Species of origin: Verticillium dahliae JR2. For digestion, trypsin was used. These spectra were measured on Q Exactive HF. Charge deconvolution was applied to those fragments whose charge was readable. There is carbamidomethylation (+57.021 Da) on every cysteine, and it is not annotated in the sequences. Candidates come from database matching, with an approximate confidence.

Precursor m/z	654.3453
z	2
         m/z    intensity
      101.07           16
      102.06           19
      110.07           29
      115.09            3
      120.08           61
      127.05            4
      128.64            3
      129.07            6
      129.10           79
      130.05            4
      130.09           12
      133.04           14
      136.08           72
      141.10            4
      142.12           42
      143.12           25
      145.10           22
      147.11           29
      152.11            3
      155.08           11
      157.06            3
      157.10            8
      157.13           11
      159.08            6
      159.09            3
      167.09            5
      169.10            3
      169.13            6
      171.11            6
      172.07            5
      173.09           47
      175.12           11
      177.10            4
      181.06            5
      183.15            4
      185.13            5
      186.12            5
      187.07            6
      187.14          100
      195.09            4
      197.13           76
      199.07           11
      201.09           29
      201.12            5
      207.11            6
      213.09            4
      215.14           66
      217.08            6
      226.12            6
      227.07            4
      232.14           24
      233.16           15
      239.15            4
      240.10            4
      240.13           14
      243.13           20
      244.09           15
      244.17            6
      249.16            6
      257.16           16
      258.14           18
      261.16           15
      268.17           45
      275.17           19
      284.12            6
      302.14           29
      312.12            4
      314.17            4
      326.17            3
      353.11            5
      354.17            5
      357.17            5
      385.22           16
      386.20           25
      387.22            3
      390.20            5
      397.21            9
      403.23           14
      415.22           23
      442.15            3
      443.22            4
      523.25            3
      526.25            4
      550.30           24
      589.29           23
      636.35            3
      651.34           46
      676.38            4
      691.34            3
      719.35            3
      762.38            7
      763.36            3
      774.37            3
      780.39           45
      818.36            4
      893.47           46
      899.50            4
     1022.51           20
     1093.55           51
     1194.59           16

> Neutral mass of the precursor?
That works out to 1306.676 Da: (m/z − 1.00728) × 2.

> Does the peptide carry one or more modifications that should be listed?
No reportable modification.

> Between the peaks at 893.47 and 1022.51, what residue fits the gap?
The distance between the peaks is 129.04, which fits the residue mass of glutamate (E), 129.04.

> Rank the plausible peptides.
ITAELETFQQK
How sure: confident, 99%

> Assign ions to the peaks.
147.11: y1; 275.17: y2; 403.23: y3; 550.30: y4; 651.34: y5; 326.17: y5 2+; 780.39: y6; 893.47: y7; 1022.51: y8; 1093.55: y9; 1194.59: y10; 215.14: b2; 415.22: b4; 129.10: y1-H2O; 130.09: y1-NH3; 257.16: y2-H2O; 258.14: y2-NH3; 385.22: y3-H2O; 386.20: y3-NH3; 762.38: y6-H2O; 763.36: y6-NH3; 589.29: y10-NH3 2+; 197.13: b2-H2O; 268.17: b3-H2O; 397.21: b4-H2O; 187.14: a2; 387.22: a4; 145.10: TA-CO internal; 155.08: TA-H2O internal; 173.09: TA internal; 201.09: AE internal; 243.13: EL internal; 284.12: TAE-H2O internal; 302.14: TAE internal; 314.17: AEL internal; 443.22: AELE internal; 101.07: Q immonium; 102.06: E immonium; 120.08: F immonium

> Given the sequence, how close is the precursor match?
Using the theoretical m/z of 654.3457, one obtains an error of -0.6 ppm.

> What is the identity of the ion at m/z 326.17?
m/z 326.17 is due to y5 2+, that is, the last 5 residues (TFQQK), charge 2+.

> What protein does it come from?
Uncharacterized protein (BJF96_g9733, A0AA45AHM1), residues 29 to 39; number of other genes with the same peptide: 2.